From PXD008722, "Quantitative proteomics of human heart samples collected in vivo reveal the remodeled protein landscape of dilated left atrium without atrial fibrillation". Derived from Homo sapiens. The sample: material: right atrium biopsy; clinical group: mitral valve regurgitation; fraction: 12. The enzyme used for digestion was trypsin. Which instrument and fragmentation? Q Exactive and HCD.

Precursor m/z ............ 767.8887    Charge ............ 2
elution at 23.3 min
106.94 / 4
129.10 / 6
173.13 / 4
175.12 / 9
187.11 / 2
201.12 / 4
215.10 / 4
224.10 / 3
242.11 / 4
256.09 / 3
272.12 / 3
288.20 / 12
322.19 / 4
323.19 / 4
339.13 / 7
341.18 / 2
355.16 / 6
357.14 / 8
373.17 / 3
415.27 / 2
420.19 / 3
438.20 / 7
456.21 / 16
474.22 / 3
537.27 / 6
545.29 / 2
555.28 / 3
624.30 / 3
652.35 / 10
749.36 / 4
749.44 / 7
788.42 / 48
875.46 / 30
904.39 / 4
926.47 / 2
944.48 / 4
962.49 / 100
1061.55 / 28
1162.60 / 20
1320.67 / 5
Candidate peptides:
- VN(deam)GTTVSSPSTSLQR (prob. 98%)
Modified residues: deamidation on N2
Monoisotopic mass: 1533.7635 Da
Matched intensity: 73%
Protein match: Dystrophin (DMD, P11532)
Location: 3606-3620
Species: Homo sapiens
Measured neutral mass: 1533.763 Da
Residues the ladder does not order: V1-N2, P9-Q14
Fragment ions:
175.12,y1
788.42,y7
875.46,y8
962.49,y9
1061.55,y10
1162.60,y11
1320.67,y13
215.10,b2
272.12,b3
373.17,b4
474.22,b5
944.48,y9-H2O
355.16,b4-H2O
456.21,b5-H2O
555.28,b6-H2O
187.11,a2
173.13,int TV-CO
201.12,int TV